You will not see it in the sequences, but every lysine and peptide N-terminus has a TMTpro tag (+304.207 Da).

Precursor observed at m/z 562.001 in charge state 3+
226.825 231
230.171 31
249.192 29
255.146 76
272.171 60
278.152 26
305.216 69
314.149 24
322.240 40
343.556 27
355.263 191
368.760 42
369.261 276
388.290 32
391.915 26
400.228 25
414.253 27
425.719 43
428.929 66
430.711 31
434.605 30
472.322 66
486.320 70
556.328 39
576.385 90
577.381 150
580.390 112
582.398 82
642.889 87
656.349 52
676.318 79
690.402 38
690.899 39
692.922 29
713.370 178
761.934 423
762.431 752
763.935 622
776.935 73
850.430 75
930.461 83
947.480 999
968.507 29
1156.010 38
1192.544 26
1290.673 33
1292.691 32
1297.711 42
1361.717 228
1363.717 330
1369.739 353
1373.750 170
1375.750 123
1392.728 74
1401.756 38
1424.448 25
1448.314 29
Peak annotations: 255.146 -> y2-NH3; 272.171 -> y2; 305.216 -> cleaved tag; 314.149 -> internal-GQQ; 369.261 -> b1^2+; 400.228 -> y3; 425.719 -> y7^2+; 486.320 -> b3^2+; 556.328 -> parent-NH3^3+; 642.889 -> b6^2+; 656.349 -> y5; 676.318 -> internal-PHGQQQ; 713.370 -> y6; 850.430 -> y7; 930.461 -> y8-NH3; 947.480 -> y8
Leading candidate: KPHGQQQPR (0.99)
Modifications: only the fixed ones
Calculated mass: 1682.9826 Da
Matched intensity: 31%
Backbone bonds with an ion: 6 of 8
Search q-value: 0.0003
Observed mass: 1682.981 Da
Stretches of unproven order: P8-R9

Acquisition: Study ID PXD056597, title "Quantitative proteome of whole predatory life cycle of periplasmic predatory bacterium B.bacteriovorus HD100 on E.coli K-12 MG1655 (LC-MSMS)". The specimen is from Bdellovibrio bacteriovorus HD100. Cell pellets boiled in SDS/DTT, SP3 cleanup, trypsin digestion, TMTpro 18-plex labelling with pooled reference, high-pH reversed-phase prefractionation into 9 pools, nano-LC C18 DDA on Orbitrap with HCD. The sample: strain: HD100 and K-12 MG1655; material: cell pellet; genotype: wild type; medium: Ca/HEPES buffer. The proteins were cleaved with trypsin. Recorded on Orbitrap Fusion Lumos.